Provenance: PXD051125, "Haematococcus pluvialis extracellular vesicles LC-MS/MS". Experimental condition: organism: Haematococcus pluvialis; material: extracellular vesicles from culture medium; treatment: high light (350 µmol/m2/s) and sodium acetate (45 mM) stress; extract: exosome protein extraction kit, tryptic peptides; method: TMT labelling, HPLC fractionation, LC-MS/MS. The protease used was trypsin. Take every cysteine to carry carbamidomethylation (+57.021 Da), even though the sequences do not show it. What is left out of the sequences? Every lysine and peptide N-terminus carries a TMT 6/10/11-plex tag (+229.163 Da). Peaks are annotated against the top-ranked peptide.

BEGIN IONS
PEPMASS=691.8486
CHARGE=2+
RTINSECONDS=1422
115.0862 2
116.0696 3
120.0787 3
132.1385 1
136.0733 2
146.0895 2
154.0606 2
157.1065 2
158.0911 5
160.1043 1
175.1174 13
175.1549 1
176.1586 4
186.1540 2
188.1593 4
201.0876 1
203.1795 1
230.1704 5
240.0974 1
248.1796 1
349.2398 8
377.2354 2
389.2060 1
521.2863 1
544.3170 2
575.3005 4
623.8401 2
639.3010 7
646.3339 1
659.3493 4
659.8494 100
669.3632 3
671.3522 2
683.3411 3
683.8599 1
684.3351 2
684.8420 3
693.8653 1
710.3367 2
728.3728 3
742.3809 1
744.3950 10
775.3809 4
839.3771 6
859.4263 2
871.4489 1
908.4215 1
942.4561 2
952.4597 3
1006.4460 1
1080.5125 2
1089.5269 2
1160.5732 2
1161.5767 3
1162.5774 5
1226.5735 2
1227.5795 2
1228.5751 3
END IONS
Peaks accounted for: 175.1174 is y(1) +R, 544.3170 is y(4) +LQQ, 744.3950 is y(6) +AE, 859.4263 is y(7) +D, 1006.4460 is y(8) +M(+15.99), 377.2354 is b(1) +F, 639.3010 is b(3) +M(+15.99)D, 710.3367 is b(4) +A, 839.3771 is b(5) +E, 952.4597 is b(6) +L, 1080.5125 is b(7) +Q, 157.1065 is y(1)-H2O, 158.0911 is y(1)-NH3, 942.4561 is y(8)-CH4SO, 575.3005 is b(3)-CH4SO, 646.3339 is b(4)-CH4SO, 775.3809 is b(5)-CH4SO, 349.2398 is a(1), 659.8494 is p-CH4SO²⁺, 683.3411 is p-NH3²⁺, 120.0787 is imm(F), 230.1704 is tag ion
Proposed peptides: {"FM(+15.99)DAELQQR": "near certain"}
Formula: C56[13C]4H96N15[15N]O19S
Error: -2.6 ppm
Backbone bonds with an ion: 8 of 8
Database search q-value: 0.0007
Precursor neutral mass: 1381.683 Da
Order not shown by the fragments: none